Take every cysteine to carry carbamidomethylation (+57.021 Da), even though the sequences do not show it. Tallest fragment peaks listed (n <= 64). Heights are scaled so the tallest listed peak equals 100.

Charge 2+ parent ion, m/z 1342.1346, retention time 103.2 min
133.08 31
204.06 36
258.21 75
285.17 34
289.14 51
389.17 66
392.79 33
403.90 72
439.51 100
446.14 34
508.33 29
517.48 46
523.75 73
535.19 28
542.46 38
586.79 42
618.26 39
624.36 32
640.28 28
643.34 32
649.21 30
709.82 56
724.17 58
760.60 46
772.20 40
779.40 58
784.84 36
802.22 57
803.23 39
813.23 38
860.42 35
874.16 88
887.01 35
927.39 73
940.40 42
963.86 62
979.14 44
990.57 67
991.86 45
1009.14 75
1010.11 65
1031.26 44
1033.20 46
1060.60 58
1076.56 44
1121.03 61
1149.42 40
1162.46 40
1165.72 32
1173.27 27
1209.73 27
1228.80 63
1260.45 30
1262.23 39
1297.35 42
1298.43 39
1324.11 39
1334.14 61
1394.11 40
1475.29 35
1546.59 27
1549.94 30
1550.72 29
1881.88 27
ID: VECGAWVGFEHSTFNGQQFILEK (prob. 0.90)
Explained intensity: 9% | Bond coverage: 4 of 22 | Species: Danio rerio | Observed mass: 2682.255 Da | Residues whose order the peaks leave open: V1-G4, A5-V7, G8-F14, N15-Q18, F19-K23
Peak labels: b3 or y3 (389.17), b4 (446.14), y5 (649.21), b7 (802.22), y9 (1076.56), y16 (1881.88)

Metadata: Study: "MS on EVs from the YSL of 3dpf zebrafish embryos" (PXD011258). Species of origin: Danio rerio. Conditions of this sample: material: extracellular vesicles. enzyme=trypsin. Acquisition details: instrument LTQ Orbitrap, fragmentation HCD. Fragment tolerance: 0.5 m/z.